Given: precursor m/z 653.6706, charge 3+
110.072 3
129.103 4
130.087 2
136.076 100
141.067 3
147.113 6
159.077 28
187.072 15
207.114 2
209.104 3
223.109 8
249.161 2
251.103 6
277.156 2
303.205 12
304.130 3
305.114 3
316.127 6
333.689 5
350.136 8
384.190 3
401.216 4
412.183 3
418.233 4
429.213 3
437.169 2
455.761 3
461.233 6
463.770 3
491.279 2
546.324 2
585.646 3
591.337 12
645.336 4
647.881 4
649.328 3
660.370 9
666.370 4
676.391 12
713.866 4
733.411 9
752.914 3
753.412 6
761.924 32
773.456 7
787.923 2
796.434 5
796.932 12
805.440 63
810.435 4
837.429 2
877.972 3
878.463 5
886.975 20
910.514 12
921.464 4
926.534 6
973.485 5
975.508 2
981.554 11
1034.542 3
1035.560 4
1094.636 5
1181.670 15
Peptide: DAYSGNGISLAHINKDGVK
Certainty: almost certain
Error: +2.2 ppm
Share of listed intensity explained: 83%
Bonds covered: 16 of 18
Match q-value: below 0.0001
Organism: Methanococcus maripaludis
Fragment assignments: 147.113 y_1; 303.205 y_3; 418.233 y_4; 546.324 y_5; 660.370 y_6; 773.456 y_7; 910.514 y_8; 455.761 y_8++; 981.554 y_9; 491.279 y_9++; 1094.636 y_10; 1181.670 y_11; 591.337 y_11++; 647.881 y_12++; 676.391 y_13++; 733.411 y_14++; 761.924 y_15++; 805.440 y_16++; 886.975 y_17++; 187.072 b_2; 350.136 b_3; 437.169 b_4; 129.103 y_1-H2O; 130.087 y_1-NH3; 752.914 y_15-H2O++; 753.412 y_15-NH3++; 796.434 y_16-H2O++; 796.932 y_16-NH3++; 877.972 y_17-H2O++; 878.463 y_17-NH3++; 159.077 a_2; 209.104 internal AH; 223.109 internal YS-CO; 251.103 internal YS; 316.127 internal SGNG; 110.072 immonium H; 136.076 immonium Y

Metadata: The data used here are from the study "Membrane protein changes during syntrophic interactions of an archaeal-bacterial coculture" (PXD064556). The study's record names Nitratidesulfovibrio vulgaris str. Hildenborough and Methanococcus maripaludis S2. Sample conditions: material: whole cells; medium: CCMA medium, anaerobic, 37 °C; time: stationary phase. Protease for the digest: trypsin. Instrument used: Orbitrap Exploris 480. Fragmentation used: HCD.